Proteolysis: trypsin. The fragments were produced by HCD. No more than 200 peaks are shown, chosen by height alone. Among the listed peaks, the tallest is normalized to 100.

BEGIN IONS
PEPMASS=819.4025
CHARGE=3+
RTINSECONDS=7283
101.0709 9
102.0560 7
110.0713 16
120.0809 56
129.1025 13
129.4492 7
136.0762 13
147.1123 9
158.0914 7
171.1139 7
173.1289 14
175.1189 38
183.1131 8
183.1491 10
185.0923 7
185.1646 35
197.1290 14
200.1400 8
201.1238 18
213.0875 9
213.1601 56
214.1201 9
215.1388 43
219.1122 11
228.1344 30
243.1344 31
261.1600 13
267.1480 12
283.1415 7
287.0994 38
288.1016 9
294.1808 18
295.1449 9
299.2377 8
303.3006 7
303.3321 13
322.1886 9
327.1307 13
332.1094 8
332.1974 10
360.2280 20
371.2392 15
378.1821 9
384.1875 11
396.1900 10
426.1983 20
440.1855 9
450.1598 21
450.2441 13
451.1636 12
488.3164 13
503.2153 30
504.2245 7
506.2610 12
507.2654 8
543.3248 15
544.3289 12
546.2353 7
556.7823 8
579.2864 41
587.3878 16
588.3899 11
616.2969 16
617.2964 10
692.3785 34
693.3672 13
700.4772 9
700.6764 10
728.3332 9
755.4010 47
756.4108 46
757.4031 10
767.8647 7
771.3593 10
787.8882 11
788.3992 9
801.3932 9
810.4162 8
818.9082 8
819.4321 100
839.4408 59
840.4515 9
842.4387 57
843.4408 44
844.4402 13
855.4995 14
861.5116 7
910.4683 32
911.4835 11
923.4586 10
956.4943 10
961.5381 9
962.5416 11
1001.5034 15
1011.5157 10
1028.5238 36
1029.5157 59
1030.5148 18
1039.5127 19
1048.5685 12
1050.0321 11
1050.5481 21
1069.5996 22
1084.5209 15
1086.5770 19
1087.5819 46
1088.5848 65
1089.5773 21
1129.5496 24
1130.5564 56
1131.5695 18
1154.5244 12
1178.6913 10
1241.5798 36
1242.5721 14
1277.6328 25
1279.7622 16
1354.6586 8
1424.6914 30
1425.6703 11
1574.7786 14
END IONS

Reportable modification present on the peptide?
None.

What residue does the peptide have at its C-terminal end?
Residue: arginine (R).

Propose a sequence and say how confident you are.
{"ISNSIQTDAATLSDEAFIEQFR": "very strong"}

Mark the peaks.
101.0709 imm Q | 102.0560 imm E | 120.0809 imm F | 158.0914 y1-NH3 | 173.1289 a2 | 175.1189 y1 | 183.1131 b2-H2O | 201.1238 b2 | 322.1886 y2 | 332.1094 int(SDE) | 332.1974 int(AFI) | 384.1875 b4-H2O | 450.2441 y3 | 579.2864 y4 | 692.3785 y5 | 839.4408 y6 | 840.4515 y6 isotope | 910.4683 y7 | 1001.5034 b10 | 1039.5127 y8 | 1084.5209 b11-H2O | 1154.5244 y9 | 1241.5798 y10 | 1354.6586 y11